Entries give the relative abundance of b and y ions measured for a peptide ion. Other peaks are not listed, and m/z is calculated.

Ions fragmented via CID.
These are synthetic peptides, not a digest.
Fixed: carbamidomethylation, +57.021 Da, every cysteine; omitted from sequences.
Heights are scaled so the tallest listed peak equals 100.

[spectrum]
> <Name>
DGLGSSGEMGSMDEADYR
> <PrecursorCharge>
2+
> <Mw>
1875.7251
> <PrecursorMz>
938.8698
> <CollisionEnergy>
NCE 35
mz            Height (%)    annotation
338.18        17            y2+
343.16        3             b4+
430.19        3             b5+
453.21        21            y3+
517.23        3             b6+
524.25        13            y4+
574.25        8             b7+
587.73        13            y10++
652.25        21            y11++
653.29        17            y5+
680.76        6             y12++
703.29        22            b8+
767.79        16            y14++
768.32        41            y6+
796.30        19            y15++
834.33        27            b9+
852.85        14            y16++
899.36        19            y7+
978.38        8             b11+
986.39        24            y8+
1043.41       100           y9+
1109.42       6             b12+
1174.45       51            y10+
1224.45       19            b13+
1303.49       14            y11+
1353.49       11            b14+
1360.51       33            y12+
1424.53       13            b15+
1447.55       24            y13+
1534.58       10            y14+
1539.56       11            b16+
1591.60       8             y15+
1702.62       8             b17+

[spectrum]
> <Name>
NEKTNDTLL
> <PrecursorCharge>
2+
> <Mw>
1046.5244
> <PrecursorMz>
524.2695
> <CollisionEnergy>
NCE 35
mz            Height (%)    annotation
244.09        9             b2+
245.19        12            y2+
346.23        2             y3+
372.19        5             b3+
402.73        14            y7++
458.72        100           b8++
461.26        2             y4+
467.25        4             y8++
473.24        2             b4+
575.30        4             y5+
587.28        2             b5+
676.35        3             y6+
702.31        7             b6+
803.35        34            b7+
804.45        28            y7+
916.44        23            b8+

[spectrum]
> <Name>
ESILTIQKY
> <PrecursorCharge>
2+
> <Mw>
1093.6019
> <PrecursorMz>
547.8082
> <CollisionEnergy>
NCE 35
mz            Height (%)    annotation
182.08        15            y1+
217.08        3             b2+
310.18        57            y2+
330.17        9             b3+
383.23        3             y6++
438.23        44            y3+
439.77        9             y7++
443.25        12            b4+
457.27        7             b8++
551.32        19            y4+
652.37        100           y5+
657.38        7             b6+
765.45        40            y6+
785.44        15            b7+
878.53        10            y7+
913.54        19            b8+

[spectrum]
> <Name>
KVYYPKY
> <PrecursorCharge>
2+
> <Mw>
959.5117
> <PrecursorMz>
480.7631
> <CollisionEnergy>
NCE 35
mz            Height (%)    annotation
182.08        28            y1+
228.17        12            b2+
310.18        11            y2+
367.18        2             y5++
390.23        32            b6++
391.23        29            b3+
407.23        67            y3+
416.72        4             y6++
554.30        56            b4+
570.29        25            y4+
651.35        42            b5+
733.36        100           y5+
779.45        63            b6+
832.42        89            y6+

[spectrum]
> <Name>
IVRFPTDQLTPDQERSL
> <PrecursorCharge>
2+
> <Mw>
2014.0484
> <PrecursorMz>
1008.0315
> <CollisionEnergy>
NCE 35
mz            Height (%)    annotation
369.26        3             b3+
375.24        4             y3+
516.33        2             b4+
632.34        39            y5+
714.43        1             b6+
829.46        100           b7+
844.42        10            y7+
898.97        8             b15++
901.96        3             y15++
942.48        5             b16++
945.46        4             y8+
951.49        32            y16++
957.52        3             b8+
1058.55       3             y9+
1070.60       3             b9+
1171.65       9             b10+
1186.61       58            y10+
1301.63       1             y11+
1383.73       48            b12+
1499.73       7             y13+
1640.83       4             b14+
1646.80       4             y14+

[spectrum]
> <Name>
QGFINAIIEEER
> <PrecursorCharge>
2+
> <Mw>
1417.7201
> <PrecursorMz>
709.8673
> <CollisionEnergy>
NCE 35
mz            Height (%)    annotation
304.16        10            y2+
333.16        17            b3+
433.20        17            y3+
446.24        7             b4+
543.79        10            y9++
560.28        3             b5+
562.25        53            y4+
617.33        3             y10++
631.32        7             b6+
675.33        100           y5+
744.40        7             b7+
788.41        60            y6+
857.49        7             b8+
859.45        47            y7+
973.49        67            y8+
986.53        3             b9+
1086.58       30            y9+
1233.65       7             y10+

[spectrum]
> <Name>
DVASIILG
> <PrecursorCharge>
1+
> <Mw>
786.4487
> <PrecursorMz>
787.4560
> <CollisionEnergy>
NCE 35
mz            Height (%)    annotation
486.26        11            b5+
502.32        1             y5+
573.36        1             y6+
599.34        50            b6+
712.42        100           b7+

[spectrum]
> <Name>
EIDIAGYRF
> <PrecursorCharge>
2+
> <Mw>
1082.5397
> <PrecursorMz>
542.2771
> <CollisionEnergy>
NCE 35
mz            Height (%)    annotation
166.09        5             y1+
243.13        5             b2+
322.19        25            y2+
358.16        6             b3+
363.70        1             y6++
421.21        3             y7++
459.74        22            b8++
471.24        12            b4+
485.25        13            y3+
599.30        2             b6+
613.31        100           y5+
726.39        8             y6+
762.37        3             b7+
841.42        20            y7+
918.47        9             b8+

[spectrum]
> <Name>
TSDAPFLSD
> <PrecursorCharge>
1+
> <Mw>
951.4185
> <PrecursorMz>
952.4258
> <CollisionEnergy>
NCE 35
mz            Height (%)    annotation
334.16        2             y3+
472.20        1             b5+
578.28        100           y5+
619.27        9             b6+
649.32        16            y6+
732.36        56            b7+
764.35        5             y7+
819.39        36            b8+

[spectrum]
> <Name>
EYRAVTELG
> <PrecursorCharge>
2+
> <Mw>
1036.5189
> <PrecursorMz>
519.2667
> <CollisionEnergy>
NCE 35
mz            Height (%)    annotation
189.12        9             y2+
318.17        2             y3+
419.21        8             y4+
425.21        10            b7++
449.21        3             b3+
481.75        100           b8++
619.32        12            b5+
720.37        6             b6+
745.42        1             y7+
849.41        26            b7+

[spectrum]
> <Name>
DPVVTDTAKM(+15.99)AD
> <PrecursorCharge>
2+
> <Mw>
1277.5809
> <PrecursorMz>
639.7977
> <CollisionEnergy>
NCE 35
mz            Height (%)    annotation
205.08        2             y2+
213.09        2             b2+
312.16        27            b3+
352.12        4             y3+
411.22        26            b4+
434.69        1             y8++
464.24        1             b9++
480.21        13            y4+
484.22        2             y9++
512.27        11            b5+
533.76        4             y10++
537.76        68            b10++
551.25        11            y5+
573.28        100           b11++
582.28        10            y11++
627.30        12            b6+
652.30        8             y6+
728.35        7             b7+
767.32        14            y7+
799.38        11            b8+
868.37        53            y8+
927.48        17            b9+
967.44        21            y9+
1066.51       2             y10+
1074.51       13            b10+
1145.55       2             b11+

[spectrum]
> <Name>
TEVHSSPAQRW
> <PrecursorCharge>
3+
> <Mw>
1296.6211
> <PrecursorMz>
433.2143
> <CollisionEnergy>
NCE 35
mz            Height (%)    annotation
205.10        2             y1+
231.10        20            b2+
245.13        1             y3++
321.15        13            b6++
329.18        63            y5++
330.17        22            b3+
361.20        15            y2+
369.67        7             b7++
372.69        4             y6++
405.19        26            b8++
416.21        4             y7++
467.22        4             b4+
469.22        2             b9++
484.74        4             y8++
489.26        33            y3+
534.27        100           y9++
547.27        11            b10++
554.26        1             b5+
560.29        12            y4+
598.79        11            y10++
641.29        16            b6+
657.35        23            y5+
744.38        1             y6+
831.41        3             y7+

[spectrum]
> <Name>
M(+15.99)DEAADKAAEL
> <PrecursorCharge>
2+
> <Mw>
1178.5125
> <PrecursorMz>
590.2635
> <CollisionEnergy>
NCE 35
mz            Height (%)    annotation
261.14        8             y2+
263.07        10            b2+
332.18        5             y3+
389.16        1             b7++
392.11        19            b3+
403.22        3             y4+
424.68        2             b8++
459.23        10            y9++
460.19        29            b9++
463.15        16            b4+
516.75        22            y10++
524.72        100           b10++
531.31        10            y5+
534.19        22            b5+
646.34        17            y6+
649.21        22            b6+
717.38        22            y7+
777.31        8             b7+
788.41        27            y8+
848.35        15            b8+
917.46        8             y9+
919.38        55            b9+
1032.48       7             y10+
1048.43       17            b10+